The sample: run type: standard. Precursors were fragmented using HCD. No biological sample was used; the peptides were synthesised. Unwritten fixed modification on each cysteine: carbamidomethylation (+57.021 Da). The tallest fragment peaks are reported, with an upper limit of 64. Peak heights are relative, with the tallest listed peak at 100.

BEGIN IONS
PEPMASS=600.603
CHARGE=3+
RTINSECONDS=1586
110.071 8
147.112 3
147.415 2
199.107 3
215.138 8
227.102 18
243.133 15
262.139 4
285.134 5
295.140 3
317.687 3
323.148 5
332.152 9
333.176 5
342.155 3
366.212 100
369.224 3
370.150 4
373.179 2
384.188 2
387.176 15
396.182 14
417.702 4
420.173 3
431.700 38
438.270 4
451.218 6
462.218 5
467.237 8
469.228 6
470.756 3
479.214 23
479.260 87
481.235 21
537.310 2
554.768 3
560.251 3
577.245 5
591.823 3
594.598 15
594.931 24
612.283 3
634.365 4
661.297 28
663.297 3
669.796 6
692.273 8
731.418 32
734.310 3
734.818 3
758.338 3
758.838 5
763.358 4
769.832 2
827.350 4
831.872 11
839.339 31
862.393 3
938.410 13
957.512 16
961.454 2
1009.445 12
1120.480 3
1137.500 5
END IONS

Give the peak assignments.
147.112 is y1 +K; 262.139 is y2 +D; 333.176 is y3 +A; 462.218 is y4 +E; 577.245 is y5 +D; 692.273 is y6 +D; 839.339 is y7 +F; 420.173 is y7^2+; 938.410 is y8 +V; 1009.445 is y9 +A; 1137.500 is y10 +Q; 661.297 is y12^2+ +PS; 758.338 is y14^2+ +GH; 831.872 is y15^2+ +F; 285.134 is b2 +HF; 342.155 is b3 +G; 479.214 is b4 +H; 663.297 is b6 +PS; 332.152 is b6^2+; 396.182 is b7^2+ +Q; 862.393 is b8 +A; 431.700 is b8^2+; 961.454 is b9 +V; 481.235 is b9^2+; 554.768 is b10^2+ +F; 612.283 is b11^2+ +D; 669.796 is b12^2+ +D; 734.310 is b13^2+ +E; 769.832 is b14^2+ +A; 827.350 is b15^2+ +D; 1120.480 is y10-NH3; 560.251 is y10-H2O^2+; 323.148 is b6-H2O^2+; 387.176 is b7-H2O^2+; 451.218 is a4; 594.598 is prec-H2O^3+; 594.931 is prec-NH3^3+; 384.188 is internal PSQA; 110.071 is imm H; 734.818 is b13^2+ 13C; 758.838 is y14^2+ 13C

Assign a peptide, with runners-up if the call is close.
HFGHPSQAVFDDEADK - 0.99

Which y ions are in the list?
y1, y2, y3, y4, y5, y6, y7, y8, y9, y10, y12, y14 and y15.

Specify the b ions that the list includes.
b2, b3, b4, b6, b7, b8, b9, b10, b11, b12, b13, b14 and b15.

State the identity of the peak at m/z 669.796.
m/z 669.796 = b12^2+; the first 12 residues (HFGHPSQAVFDD), charge 2+.